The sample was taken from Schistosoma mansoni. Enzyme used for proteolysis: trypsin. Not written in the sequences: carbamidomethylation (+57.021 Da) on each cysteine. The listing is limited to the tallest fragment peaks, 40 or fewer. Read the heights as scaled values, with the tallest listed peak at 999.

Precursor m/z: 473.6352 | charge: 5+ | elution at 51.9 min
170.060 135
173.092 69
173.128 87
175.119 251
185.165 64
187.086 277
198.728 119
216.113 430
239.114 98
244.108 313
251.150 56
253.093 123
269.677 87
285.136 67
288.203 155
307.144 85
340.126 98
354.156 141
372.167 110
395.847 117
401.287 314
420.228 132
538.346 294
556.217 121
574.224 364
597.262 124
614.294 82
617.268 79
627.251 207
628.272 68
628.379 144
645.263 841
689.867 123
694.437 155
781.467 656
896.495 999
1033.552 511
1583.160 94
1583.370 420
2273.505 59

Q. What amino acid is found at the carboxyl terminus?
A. Arginine, symbol R.

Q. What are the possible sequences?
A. SFHSDAVGWATATHDSGVHLLR
How sure: 0.99

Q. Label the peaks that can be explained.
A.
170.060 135 ?
173.092 69 internal-AT
173.128 87 ?
175.119 251 y1
185.165 64 ?
187.086 277 ?
198.728 119 ?
216.113 430 internal-GW-CO
239.114 98 internal-TH
244.108 313 internal-GW
251.150 56 internal-HL
253.093 123 internal-HD
269.677 87 y4²⁺
285.136 67 internal-FH
288.203 155 y2
307.144 85 ?
340.126 98 internal-HSD
354.156 141 b3-H2O
372.167 110 b3
395.847 117 ?
401.287 314 y3
420.228 132 ?
538.346 294 y4
556.217 121 b5-H2O
574.224 364 b5
597.262 124 ?
614.294 82 ?
617.268 79 a6
627.251 207 b6-H2O
628.272 68 ?
628.379 144 ?
645.263 841 b6
689.867 123 ?
694.437 155 y6
781.467 656 y7
896.495 999 y8
1033.552 511 y9
1583.160 94 ?
1583.370 420 ?
2273.505 59 ?

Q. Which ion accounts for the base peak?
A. At m/z 896.495: y8, corresponding to the last 8 residues (DSGVHLLR), charge 1+.